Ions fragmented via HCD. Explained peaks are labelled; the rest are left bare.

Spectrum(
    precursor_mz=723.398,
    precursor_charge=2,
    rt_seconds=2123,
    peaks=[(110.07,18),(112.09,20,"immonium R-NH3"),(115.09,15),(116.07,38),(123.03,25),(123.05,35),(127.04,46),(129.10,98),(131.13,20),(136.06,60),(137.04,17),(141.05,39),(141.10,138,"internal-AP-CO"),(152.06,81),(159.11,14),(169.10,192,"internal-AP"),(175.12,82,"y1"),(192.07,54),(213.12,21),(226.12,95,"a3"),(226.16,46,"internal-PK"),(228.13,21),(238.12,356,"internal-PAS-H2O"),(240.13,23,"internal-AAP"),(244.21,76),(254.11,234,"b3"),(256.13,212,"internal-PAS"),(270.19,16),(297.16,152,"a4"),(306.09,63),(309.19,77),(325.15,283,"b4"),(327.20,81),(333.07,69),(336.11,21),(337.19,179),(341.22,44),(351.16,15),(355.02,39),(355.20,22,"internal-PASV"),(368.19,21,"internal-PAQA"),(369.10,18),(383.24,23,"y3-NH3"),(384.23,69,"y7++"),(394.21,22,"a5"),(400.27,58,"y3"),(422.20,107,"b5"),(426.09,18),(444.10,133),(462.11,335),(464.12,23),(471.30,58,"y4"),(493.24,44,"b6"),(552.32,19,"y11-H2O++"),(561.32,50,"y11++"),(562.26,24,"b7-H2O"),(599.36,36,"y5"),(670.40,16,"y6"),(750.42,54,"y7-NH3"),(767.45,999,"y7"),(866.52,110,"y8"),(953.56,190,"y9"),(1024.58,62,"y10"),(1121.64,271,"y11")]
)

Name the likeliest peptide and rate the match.
  [-17.0265]-QAAAPASVPAQAPKR (near certain, 99%)

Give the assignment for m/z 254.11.
The identity of the m/z 254.11 peak is b3: the first 3 residues (QAA), charge 1+.

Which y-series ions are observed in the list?
y1, y3, y4, y5, y6, y7, y8, y9, y10 and y11.

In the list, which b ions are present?
b3, b4, b5 and b6.

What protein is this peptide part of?
Large ribosomal subunit protein eL29 (RPL29, P47914), residues 136 to 150.